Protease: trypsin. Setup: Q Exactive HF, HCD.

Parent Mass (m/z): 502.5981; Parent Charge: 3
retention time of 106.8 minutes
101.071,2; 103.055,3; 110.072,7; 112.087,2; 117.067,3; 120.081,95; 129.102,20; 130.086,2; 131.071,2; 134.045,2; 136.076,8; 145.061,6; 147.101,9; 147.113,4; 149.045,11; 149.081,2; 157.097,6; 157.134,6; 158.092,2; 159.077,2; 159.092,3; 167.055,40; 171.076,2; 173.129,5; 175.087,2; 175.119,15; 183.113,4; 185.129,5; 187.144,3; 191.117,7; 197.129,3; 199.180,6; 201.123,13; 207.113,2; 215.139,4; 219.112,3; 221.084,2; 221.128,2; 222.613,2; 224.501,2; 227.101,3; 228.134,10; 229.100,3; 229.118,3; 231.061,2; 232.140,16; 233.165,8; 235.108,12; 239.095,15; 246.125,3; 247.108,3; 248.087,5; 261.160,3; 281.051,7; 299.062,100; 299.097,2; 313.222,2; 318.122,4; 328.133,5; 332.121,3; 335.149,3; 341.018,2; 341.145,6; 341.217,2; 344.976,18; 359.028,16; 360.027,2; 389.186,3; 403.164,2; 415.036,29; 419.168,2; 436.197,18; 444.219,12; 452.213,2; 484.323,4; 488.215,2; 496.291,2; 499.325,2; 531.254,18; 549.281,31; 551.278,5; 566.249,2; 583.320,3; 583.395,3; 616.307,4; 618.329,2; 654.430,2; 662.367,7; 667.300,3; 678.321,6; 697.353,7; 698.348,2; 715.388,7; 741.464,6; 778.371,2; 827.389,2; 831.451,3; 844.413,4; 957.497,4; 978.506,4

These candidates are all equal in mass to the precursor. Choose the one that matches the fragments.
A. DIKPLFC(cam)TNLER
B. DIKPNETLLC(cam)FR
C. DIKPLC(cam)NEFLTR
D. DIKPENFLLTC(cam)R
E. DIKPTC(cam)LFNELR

Answer: D
b and y ions matched: 2 for A, 3 for B, 2 for C, 9 for D and 2 for E.

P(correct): 99%
Fragment matches: 175.12 [y1] | 335.15 [y2] | 436.20 [y3] | 549.28 [y4] | 662.37 [y5] | 229.12 [b2] | 697.35 [b6] | 844.41 [b7] | 957.50 [b8] | 158.09 [y1-NH3] | 318.12 [y2-NH3] | 419.17 [y3-NH3] | 827.39 [b7-NH3] | 201.12 [a2] | 341.15 [internal PEN] | 488.22 [internal PENF] | 112.09 [Imm-R-NH3] | 120.08 [Imm-F]